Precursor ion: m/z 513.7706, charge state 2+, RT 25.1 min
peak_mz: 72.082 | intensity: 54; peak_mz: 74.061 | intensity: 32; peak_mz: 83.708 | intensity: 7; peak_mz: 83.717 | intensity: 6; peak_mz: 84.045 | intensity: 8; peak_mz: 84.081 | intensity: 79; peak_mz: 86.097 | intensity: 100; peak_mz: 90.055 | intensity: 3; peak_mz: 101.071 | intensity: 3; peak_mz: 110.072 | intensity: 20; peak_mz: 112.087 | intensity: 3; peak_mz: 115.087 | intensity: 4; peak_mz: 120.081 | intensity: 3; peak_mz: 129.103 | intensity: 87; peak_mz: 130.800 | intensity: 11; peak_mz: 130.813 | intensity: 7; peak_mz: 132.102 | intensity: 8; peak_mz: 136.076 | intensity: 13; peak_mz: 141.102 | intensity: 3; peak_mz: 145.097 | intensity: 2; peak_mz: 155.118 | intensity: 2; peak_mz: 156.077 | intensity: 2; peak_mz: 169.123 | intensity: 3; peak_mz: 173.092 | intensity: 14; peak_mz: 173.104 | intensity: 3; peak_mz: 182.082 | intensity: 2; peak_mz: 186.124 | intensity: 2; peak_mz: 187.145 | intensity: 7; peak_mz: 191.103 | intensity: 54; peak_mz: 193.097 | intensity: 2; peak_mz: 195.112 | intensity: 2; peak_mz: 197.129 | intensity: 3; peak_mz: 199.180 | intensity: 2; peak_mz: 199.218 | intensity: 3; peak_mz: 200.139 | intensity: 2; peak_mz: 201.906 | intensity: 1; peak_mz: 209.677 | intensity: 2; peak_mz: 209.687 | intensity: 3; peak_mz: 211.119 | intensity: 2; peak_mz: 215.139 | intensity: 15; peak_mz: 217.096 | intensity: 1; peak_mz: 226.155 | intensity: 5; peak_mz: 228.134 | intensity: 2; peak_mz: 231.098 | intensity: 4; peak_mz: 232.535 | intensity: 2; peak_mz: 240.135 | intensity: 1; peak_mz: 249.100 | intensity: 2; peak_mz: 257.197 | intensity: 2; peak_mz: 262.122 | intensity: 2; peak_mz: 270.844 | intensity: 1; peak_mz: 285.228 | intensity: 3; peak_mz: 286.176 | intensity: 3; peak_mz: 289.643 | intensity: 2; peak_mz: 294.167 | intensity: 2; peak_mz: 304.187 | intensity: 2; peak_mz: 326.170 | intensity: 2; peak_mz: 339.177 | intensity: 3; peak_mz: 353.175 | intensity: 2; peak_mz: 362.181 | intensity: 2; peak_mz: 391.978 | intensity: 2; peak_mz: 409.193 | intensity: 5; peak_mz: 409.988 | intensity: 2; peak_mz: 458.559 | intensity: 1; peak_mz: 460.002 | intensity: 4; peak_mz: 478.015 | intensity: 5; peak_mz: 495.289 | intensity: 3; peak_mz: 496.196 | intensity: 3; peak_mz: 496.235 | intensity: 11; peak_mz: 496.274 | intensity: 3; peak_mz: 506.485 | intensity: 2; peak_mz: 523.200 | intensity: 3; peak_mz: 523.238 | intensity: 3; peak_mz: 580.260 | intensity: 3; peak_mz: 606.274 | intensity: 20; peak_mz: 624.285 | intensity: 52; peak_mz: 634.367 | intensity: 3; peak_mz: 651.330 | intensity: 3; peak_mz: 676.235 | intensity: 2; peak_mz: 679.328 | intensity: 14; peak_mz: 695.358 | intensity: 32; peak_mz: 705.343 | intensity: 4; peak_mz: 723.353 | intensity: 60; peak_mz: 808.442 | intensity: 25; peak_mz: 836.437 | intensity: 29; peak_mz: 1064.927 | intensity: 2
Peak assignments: y1 = 90.055; y2 = 191.103; y3 = 304.187; b2 = 294.167; b3 = 409.193; b4 = 523.238; b4++ = 262.122; b5 = 624.285; b6 = 723.353; b6++ = 362.181; b7 = 836.437; y2-H2O = 173.092; y3-H2O = 286.176; b5-H2O = 606.274; b6-H2O = 705.343; b6-H2O++ = 353.175; a6 = 695.358; a7 = 808.442; int IT-CO = 187.145; int IT-H2O = 197.129; int IT = 215.139; imm(V) = 72.082; imm(T) = 74.061; imm(L/I) = 86.097; imm(H) = 110.072; imm(R-NH3) = 112.087
ID: RHDNTVITA
Estimated probability: 99%
Other contenders: -
Mods: none; Calculated monoisotopic mass: 1025.5254 Da; Error: +1.2 ppm; Intensity explained: 60%; Cleavages seen: 7 of 8; Taxon: Homo sapiens; Measured neutral mass: 1025.527 Da; Order not fixed by the main ion series: R1-H2

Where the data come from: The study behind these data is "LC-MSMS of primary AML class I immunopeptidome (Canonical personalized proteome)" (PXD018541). The sample under study is from Homo sapiens. Recorded for this sample: material: leukemic blasts; clinical group: acute myeloid leukemia; extract: MHC class I peptides. The spectra come from peptides that were not subjected to protease digestion. MS/MS acquired on Q Exactive HF.